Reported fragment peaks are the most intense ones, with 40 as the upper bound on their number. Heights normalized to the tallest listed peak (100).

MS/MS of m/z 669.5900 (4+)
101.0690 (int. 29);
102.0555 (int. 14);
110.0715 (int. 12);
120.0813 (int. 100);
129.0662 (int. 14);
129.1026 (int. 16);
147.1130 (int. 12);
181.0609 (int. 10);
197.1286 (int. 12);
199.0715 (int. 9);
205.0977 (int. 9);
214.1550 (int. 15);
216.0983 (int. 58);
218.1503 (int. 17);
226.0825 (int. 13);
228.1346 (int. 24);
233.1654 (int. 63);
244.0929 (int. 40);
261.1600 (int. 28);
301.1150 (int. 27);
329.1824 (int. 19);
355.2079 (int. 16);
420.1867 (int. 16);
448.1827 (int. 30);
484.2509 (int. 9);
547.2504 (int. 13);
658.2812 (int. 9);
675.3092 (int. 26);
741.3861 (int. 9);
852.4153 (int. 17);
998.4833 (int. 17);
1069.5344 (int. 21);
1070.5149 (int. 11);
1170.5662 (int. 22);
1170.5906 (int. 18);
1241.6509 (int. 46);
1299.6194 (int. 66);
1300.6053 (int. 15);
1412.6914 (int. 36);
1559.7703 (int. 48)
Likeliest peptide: NEGFVQISQIFIETAEQEKEHAK, 99%
PTMs: none; Formula: C118H183N31O40; Calculated mass: 2674.3239 Da; Explained intensity: 82%; Bond coverage: 16 of 22; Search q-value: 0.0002; Source protein: Rubrerythrin (TPE_1538, S6A051); Position in protein: 36-58
Peaks accounted for:
101.0690 (int. 29) (n/a);
102.0555 (int. 14) (Imm-E);
110.0715 (int. 12) (Imm-H);
120.0813 (int. 100) (Imm-F);
129.0662 (int. 14) (n/a);
129.1026 (int. 16) (y1-H2O+);
147.1130 (int. 12) (y1+);
181.0609 (int. 10) (n/a);
197.1286 (int. 12) (n/a);
199.0715 (int. 9) (n/a);
205.0977 (int. 9) (internal GF);
214.1550 (int. 15) (n/a);
216.0983 (int. 58) (a2+);
218.1503 (int. 17) (y2+);
226.0825 (int. 13) (b2-H2O+);
228.1346 (int. 24) (internal VQ);
233.1654 (int. 63) (internal IF-CO);
244.0929 (int. 40) (b2+);
261.1600 (int. 28) (internal IF);
301.1150 (int. 27) (b3+);
329.1824 (int. 19) (internal QIS);
355.2079 (int. 16) (y3+);
420.1867 (int. 16) (a4+);
448.1827 (int. 30) (b4+);
484.2509 (int. 9) (y4+);
547.2504 (int. 13) (b5+);
658.2812 (int. 9) (b6-NH3+);
675.3092 (int. 26) (b6+);
741.3861 (int. 9) (y6+);
852.4153 (int. 17) (y7-NH3+);
998.4833 (int. 17) (y8+);
1069.5344 (int. 21) (y9+);
1070.5149 (int. 11) (n/a);
1170.5662 (int. 22) (y10+);
1170.5906 (int. 18) (n/a);
1241.6509 (int. 46) (n/a);
1299.6194 (int. 66) (y11+);
1300.6053 (int. 15) (n/a);
1412.6914 (int. 36) (y12+);
1559.7703 (int. 48) (y13+)

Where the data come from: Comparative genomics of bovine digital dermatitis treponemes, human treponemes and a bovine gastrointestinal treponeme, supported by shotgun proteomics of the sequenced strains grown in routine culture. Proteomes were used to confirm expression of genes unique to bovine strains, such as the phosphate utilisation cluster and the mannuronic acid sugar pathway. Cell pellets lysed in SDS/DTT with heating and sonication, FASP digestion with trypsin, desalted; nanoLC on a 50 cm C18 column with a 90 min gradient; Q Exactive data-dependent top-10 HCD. Sample details: organism: Treponema pedis; material: cell pellet. The enzyme used for digestion was trypsin. The instrument used was Q Exactive.